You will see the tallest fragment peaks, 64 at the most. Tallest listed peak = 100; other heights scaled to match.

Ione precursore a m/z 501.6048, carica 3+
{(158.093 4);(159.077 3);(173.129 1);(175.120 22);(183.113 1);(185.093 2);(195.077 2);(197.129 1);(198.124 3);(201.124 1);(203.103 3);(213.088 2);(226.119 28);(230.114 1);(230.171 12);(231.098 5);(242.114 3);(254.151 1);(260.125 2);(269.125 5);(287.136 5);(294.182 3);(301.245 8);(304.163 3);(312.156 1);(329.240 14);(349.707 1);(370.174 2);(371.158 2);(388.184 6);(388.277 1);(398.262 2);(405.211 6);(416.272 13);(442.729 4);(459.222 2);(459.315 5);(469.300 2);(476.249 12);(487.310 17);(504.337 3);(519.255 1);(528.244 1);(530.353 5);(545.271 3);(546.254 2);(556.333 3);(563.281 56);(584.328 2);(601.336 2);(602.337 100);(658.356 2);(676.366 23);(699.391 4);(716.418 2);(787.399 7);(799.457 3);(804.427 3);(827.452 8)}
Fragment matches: 602.337 b4, 563.281 y5, 226.119 int(PQ), 676.366 y6, 175.120 y1, 487.310 b3, 329.240 b1, 416.272 b2, 230.171 tag ion, 476.249 y4, 301.245 a1, 827.452 b6, 787.399 y7-NH3, 405.211 y3, 388.184 y3-NH3, 231.098 int(TE), 287.136 y2-NH3, 459.315 a3, 442.729 y8-NH3^2+, 158.093 y1-NH3, 699.391 b5, 198.124 int(PQ-CO), 799.457 a6, 304.163 y2, 242.114 int(SAT-H2O), 545.271 y5-H2O, 203.103 int(TE-CO), 804.427 y7, 159.077 int(SA), 213.088 int(DP), 260.125 int(SAT), 398.262 b2-H2O, 546.254 y5-NH3, 371.158 int(SADP), 658.356 y6-H2O, 185.093 int(DP-CO), 469.300 b3-H2O, 584.328 b4-H2O, 459.222 y4-NH3, 230.114 y4-NH3^2+, 201.124 int(IS), 388.277 a2, 173.129 int(IS-CO), 183.113 int(IS-H2O)
Match: (+229.16)-VSADPQISATER
Estimated confidence: 99%
Calculated mass: 1501.7939 Da
Mass error: -0.9 ppm
Explained intensity: 92%
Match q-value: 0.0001
Neutral mass: 1501.793 Da

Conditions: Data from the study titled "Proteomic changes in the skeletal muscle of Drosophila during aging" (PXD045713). Biological source: Drosophila melanogaster. Sample details: run type: fraction series; strain: w1118; material: thorax (skeletal muscle), male; mixed conditions: age 1 week and 8 weeks; fraction: 6. The peptides come from proteins digested with trypsin. Fragmentation was carried out by HCD, with Orbitrap Fusion as the instrument.